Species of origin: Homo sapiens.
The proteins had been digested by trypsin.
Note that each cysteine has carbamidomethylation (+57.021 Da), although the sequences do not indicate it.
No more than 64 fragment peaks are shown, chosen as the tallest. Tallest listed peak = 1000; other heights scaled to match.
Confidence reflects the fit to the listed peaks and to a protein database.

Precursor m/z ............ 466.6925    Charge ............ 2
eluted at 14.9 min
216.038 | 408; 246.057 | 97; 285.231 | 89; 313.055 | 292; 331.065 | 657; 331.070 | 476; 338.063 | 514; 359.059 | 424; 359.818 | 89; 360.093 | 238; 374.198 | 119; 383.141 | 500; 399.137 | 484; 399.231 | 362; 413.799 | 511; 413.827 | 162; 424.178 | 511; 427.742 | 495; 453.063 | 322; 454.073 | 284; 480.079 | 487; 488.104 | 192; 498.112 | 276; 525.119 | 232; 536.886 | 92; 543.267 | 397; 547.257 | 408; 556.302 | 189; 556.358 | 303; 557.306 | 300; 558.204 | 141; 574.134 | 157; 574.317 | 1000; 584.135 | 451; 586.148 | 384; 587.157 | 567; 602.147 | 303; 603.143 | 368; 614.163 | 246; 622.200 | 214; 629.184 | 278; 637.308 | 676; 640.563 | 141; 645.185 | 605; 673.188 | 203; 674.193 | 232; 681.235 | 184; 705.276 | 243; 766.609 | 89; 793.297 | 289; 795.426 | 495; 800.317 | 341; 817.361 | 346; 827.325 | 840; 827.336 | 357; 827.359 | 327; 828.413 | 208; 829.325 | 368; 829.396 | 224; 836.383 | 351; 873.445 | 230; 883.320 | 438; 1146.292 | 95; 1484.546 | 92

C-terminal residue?
Lysine, i.e. K.

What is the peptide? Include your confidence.
- DY[Phospho]ENAIK - 99%

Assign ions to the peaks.
574.317  y5+
645.185  a5+
331.070  a2+
584.135  b4-H2O+
359.059  b2+
817.361  y6+
800.317  y6-NH3+
602.147  b4+
673.188  b5+
488.104  b3+
556.302  y5-H2O+

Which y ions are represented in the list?
y5 and y6.

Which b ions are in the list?
b2, b3, b4 and b5.